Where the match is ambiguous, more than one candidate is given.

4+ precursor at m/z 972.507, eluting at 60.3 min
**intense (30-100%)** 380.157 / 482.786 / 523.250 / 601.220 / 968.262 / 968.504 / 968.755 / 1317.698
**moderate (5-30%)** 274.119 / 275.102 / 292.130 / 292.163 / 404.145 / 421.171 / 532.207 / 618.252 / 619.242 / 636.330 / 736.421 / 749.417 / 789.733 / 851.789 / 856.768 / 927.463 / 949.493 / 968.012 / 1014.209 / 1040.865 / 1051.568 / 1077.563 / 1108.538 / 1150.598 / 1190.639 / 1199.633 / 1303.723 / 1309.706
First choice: QYEQSVINYKPNIDKLEQQHQLIQEALIFDNK 0.90
Molecular formula: C174H272N46O55
Calculated mass: 3885.9901 Da
Matched intensity: 51%
Bonds covered: 11 of 31
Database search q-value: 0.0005
Precursor neutral mass: 3885.999 Da
Annotation: y4 523.25, y5 +I 636.33, y6 +L 749.42, y8 +EA 949.49, y9 +Q 1077.56, y10 +I 1190.64, y11 +L 1303.72, y22^2+ 1317.70, y26^3+ 1051.57, b2 +QY 292.13, b3 +E 421.17, y16-H2O^2+ 968.50, b2-H2O 274.12, b2-NH3 275.10, b3-NH3 404.15, b4-NH3 532.21, b5-H2O 618.25, b5-NH3 619.24, int. YK 292.16

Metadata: The material is from Xenopus laevis. enzyme=trypsin. Spectrometer: Q Exactive Plus.